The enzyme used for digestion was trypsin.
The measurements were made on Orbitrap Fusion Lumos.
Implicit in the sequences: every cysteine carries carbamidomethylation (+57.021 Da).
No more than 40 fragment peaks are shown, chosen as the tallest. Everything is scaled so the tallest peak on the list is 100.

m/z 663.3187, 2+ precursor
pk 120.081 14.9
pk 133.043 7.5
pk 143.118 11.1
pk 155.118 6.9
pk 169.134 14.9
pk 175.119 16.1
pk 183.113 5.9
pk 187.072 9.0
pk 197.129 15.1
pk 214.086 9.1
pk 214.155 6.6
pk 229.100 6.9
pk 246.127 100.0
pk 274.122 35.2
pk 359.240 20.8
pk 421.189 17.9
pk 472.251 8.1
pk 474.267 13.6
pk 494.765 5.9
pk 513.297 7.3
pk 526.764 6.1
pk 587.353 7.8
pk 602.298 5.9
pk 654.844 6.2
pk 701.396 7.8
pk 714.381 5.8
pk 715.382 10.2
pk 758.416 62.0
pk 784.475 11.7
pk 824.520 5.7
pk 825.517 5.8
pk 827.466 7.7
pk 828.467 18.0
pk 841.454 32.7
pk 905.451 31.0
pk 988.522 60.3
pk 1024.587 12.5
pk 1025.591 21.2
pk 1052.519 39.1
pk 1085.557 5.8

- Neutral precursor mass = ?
  The calculation (m/z − 1.00728) × 2 returns 1324.623 Da.

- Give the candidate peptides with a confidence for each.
  CLFM(ox)GNLDALR, 99%

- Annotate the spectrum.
  120.081 imm F
133.043 a1
175.119 y1
187.072 internal-DA
246.127 a2
274.122 b2
359.240 y3
421.189 b3
474.267 y4
494.765 y9-CH4SO++
526.764 y9++
587.353 y5
701.396 y6
758.416 y7
841.454 y8-CH4SO
905.451 y8
988.522 y9-CH4SO
1052.519 y9

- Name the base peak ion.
  Assignment for m/z 246.127: a2, i.e. the first 2 residues (CL), charge 1+, minus CO.